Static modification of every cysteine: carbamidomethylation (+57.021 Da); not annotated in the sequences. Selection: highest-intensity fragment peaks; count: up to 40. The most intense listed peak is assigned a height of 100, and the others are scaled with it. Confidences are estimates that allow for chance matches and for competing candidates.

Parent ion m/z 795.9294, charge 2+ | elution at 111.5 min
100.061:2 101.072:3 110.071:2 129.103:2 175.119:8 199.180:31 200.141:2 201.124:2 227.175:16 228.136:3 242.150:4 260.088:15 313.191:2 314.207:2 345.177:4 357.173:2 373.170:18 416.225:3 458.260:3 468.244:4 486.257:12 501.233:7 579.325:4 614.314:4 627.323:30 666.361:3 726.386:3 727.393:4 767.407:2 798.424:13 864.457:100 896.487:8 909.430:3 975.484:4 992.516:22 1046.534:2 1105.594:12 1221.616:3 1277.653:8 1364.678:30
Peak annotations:
- Q immonium, 101.072
- y1, 175.119
- a2, 199.180
- internal-IS, 201.124
- b2, 227.175
- internal-LQ, 242.150
- internal-SGD, 260.088
- b3, 314.207
- internal-SGTV, 345.177
- internal-ISGD, 373.170
- a5, 458.260
- b5-H2O, 468.244
- b5, 486.257
- y5, 579.325
- y6, 666.361
- b7, 727.393
- y7, 767.407
- y8, 864.457
- y9-NH3, 975.484
- y9, 992.516
- y10, 1105.594
- y12, 1277.653
- y13, 1364.678
First choice: LISGDLQPTSGTVFR (99%)
Mods: none
Elemental formula: C70H115N19O23
Calculated mass: 1589.8413 Da
Mass error: +1.8 ppm
Intensity explained: 77%
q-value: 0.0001
Residues the ladder does not order: G4-D5, G11-F14

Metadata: The digesting enzyme was trypsin. Instrument of acquisition: Q Exactive.